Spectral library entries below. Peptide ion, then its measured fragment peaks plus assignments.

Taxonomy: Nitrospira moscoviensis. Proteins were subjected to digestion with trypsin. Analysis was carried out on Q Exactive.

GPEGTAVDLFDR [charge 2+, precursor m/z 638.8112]
88.495 15
89.632 14
92.907 25
102.055 19 E immonium
127.086 100 a_2+
129.102 36
136.077 16
141.101 18
155.081 88 b_2+
171.112 19 internal-AV
173.092 25 internal-TA
175.118 98 y_1+
187.070 36 internal-EG
199.108 17 internal-PE-CO
200.336 17
201.087 15
212.102 29
227.101 28 internal-PE
228.132 20
243.134 19
266.113 18 b_3-H2O+
284.123 48 b_3+
301.015 16
301.150 51
490.218 23
550.297 30 y_4+
593.806 52
665.325 33 y_5+
690.299 17
696.993 18
755.669 17
835.425 34 y_7+
863.456 20
936.475 24 y_8+
993.482 55
1105.525 20
1122.519 27
Estimated probability: 99%

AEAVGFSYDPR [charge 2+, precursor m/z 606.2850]
84.045 5 E-H2O immonium
84.081 15
86.097 33
102.055 6 E immonium
104.053 13
110.071 8
112.087 5 R-NH3 immonium
120.080 9 F immonium
129.102 21
130.086 8
136.075 11 Y immonium
143.117 10 internal-AV-CO
147.112 17
159.091 5
169.096 8
171.113 6 internal-AV
173.092 15 a_2+
175.118 26 y_1+
199.181 5
201.086 42 b_2+
201.123 4
218.149 16
225.043 6
239.094 7
255.144 6 y_2-NH3+
272.124 26 b_3+
272.170 100 y_2+
299.061 4
300.137 7
303.175 10
391.232 26
435.222 5
498.756 25
540.269 7
637.294 5 y_5+
798.354 6
841.373 9 y_7+
909.426 5
982.470 5
993.423 7
Estimated probability: 99%